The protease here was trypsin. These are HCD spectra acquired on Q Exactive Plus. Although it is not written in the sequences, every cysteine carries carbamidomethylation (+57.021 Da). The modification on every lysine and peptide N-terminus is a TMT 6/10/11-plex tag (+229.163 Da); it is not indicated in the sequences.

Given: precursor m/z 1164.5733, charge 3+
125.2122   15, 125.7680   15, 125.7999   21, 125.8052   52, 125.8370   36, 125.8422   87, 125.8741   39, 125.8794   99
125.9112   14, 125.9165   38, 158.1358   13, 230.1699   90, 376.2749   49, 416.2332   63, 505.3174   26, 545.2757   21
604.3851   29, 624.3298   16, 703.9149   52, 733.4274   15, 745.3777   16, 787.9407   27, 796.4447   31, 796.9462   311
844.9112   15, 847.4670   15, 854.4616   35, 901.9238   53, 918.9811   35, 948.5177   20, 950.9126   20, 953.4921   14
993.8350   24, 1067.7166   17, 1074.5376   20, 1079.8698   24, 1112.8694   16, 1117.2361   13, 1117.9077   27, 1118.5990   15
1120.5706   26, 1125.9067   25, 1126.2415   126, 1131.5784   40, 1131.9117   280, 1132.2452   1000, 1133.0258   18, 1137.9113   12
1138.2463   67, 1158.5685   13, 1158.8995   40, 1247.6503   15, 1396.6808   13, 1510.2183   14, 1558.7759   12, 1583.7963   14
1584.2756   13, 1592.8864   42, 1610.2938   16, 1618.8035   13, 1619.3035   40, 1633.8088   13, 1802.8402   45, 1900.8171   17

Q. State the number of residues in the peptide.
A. Peptide length = 22 residues.

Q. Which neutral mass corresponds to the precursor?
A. Evaluating 3 × (m/z − 1.00728) gives 3490.698 Da.

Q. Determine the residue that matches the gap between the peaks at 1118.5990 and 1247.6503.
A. The gap is 129.0513, which matches glutamate (E), residue mass 129.0426.

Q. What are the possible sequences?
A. ADESKEENQS[Phospho]ENGETKTNEVEK
Confidence: 98%

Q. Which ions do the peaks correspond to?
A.
230.1699  intact tag
376.2749  y1
416.2332  b2
505.3174  y2
545.2757  b3
604.3851  y3
624.3298  b7²⁺
703.9149  y8²⁺
733.4274  y4
745.3777  b9²⁺
787.9407  y10-H2O²⁺
796.9462  y10²⁺
847.4670  y5
948.5177  y6
1118.5990  b6
1131.9117  precursor-H3PO4³⁺
1132.2452  precursor-H3PO4³⁺ M+1
1158.5685  precursor-H2O³⁺
1158.8995  precursor-NH3³⁺
1247.6503  b7
1558.7759  b10-H3PO4
1592.8864  y10

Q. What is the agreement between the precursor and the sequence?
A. The error is -4.1 ppm relative to the theoretical m/z of 1164.5781.

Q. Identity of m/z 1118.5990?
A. At m/z 1118.5990 the ion is b6, which denotes the first 6 residues (ADESKE), charge 1+.

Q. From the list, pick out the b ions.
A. b2, b3, b6, b7 and b9.

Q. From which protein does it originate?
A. High mobility group nucleosomal binding domain 7 isoform X1 (hmgn7, E9QI01), residues 70 to 91.